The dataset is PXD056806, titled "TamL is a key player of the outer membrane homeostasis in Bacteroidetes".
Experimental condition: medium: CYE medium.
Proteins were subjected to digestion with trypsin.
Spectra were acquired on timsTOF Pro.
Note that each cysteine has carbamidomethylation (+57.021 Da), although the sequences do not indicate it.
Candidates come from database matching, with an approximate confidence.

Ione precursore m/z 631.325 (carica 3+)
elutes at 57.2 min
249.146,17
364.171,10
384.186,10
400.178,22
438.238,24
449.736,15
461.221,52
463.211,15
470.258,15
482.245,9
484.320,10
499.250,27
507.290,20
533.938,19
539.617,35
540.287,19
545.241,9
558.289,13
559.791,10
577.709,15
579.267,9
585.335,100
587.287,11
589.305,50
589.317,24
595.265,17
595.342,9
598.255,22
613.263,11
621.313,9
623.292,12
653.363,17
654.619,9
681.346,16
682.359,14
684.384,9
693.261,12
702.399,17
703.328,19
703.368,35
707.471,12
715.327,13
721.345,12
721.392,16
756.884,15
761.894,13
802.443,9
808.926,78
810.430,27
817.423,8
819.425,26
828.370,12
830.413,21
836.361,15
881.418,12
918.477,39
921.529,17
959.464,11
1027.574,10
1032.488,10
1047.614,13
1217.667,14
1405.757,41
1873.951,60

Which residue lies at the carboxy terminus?
K (lysine).

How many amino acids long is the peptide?
It has 17 residues.

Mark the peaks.
364.171,y3+ +CGK
461.221,y4+ +P
589.317,y5+ +K
702.399,y6+ +I
817.423,y7+ +D
918.477,y8+ +T
559.791,y10++ +SI
1217.667,y11+ +V
1405.757,y13+ +ST
703.368,y13++
808.926,y15++ +PN
539.617,y15+++

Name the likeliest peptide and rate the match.
1. QFPNSTVSITDIKPCGK | 99%